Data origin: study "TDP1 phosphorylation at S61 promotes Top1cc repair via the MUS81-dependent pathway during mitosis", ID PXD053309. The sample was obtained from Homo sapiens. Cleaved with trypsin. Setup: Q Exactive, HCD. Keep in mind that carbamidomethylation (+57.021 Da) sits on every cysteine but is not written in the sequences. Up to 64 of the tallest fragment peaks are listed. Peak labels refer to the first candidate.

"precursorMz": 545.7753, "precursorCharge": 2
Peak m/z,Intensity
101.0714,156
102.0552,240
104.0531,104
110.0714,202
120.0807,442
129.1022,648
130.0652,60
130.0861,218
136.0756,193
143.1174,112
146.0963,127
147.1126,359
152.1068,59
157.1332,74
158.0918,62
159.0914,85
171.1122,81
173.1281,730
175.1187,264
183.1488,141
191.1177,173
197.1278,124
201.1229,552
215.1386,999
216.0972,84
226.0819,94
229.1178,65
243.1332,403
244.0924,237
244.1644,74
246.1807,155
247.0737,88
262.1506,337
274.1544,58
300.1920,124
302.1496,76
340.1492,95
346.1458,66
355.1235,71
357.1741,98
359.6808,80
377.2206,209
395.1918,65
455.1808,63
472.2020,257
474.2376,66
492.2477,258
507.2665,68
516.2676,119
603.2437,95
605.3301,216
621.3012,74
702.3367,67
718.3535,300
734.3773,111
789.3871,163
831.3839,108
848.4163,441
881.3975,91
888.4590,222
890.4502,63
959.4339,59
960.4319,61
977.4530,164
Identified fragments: 147.1126 y1, 246.1807 y2, 377.2206 y3, 492.2477 y4, 605.3301 y5, 734.3773 y6, 848.4163 y7, 977.4530 y8, 243.1332 b2, 357.1741 b3, 129.1022 y1-H2O, 130.0861 y1-NH3, 474.2376 y4-H2O, 831.3839 y7-NH3, 960.4319 y8-NH3, 340.1492 b3-NH3, 215.1386 a2, 472.2020 int NELD, 102.0552 imm(E), 104.0531 imm(M)
Best candidate: LQ[Deamidated]NELDMVK (prob. 0.99)
Elemental formula: C46H79N11O17S; Matched intensity: 44%; Protein match: DNA ligase 3 (LIG3, P49916); Organism: Homo sapiens; Neutral mass: 1089.536 Da; Order taken from the database: none